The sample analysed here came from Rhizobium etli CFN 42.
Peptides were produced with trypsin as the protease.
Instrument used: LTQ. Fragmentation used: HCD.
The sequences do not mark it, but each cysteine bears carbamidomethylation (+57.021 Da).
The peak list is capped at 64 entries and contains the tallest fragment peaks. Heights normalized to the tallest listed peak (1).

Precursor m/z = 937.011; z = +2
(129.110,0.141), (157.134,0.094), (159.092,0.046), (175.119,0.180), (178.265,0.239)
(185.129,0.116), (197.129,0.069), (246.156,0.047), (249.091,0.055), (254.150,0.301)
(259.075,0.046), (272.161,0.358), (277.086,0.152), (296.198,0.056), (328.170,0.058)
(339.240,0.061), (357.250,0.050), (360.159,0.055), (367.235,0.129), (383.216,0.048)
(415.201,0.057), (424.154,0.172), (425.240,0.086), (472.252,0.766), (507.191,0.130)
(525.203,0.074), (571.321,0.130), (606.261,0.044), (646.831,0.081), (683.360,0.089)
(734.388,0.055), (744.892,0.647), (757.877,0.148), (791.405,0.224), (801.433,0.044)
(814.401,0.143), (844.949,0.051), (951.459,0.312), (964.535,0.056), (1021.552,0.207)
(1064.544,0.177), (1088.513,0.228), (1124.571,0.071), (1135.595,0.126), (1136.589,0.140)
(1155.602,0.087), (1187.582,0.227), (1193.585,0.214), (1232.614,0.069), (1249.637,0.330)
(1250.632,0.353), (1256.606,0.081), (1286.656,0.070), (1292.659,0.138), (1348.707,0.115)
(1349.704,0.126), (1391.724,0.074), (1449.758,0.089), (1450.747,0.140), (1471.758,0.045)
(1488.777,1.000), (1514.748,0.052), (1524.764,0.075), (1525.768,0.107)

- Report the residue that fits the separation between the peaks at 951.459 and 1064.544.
  The spacing comes out at 113.085. That corresponds to leucine or isoleucine (L/I), residue mass 113.084.

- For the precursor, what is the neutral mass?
  A neutral mass of 1872.007 Da follows from (m/z − 1.00728) × 2.

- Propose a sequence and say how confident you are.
  AISIPVVELHMSNVHAR (99%)

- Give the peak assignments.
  {"y13": 1488.777, "y13++": 744.892, "b3": 272.161, "y8": 951.459, "b3-H2O": 254.150, "y10": 1193.585, "y1": 175.119, "y9": 1064.544, "y7": 814.401, "y11": 1292.659, "b4-H2O": 367.235, "b2": 185.129, "a2": 157.134, "y6": 683.360, "PVVE internal": 425.240, "y11++": 646.831, "PV internal": 197.129, "PVV internal": 296.198, "y15++": 844.949, "y3": 383.216, "y2": 246.156, "y13-NH3": 1471.758, "y14++": 801.433}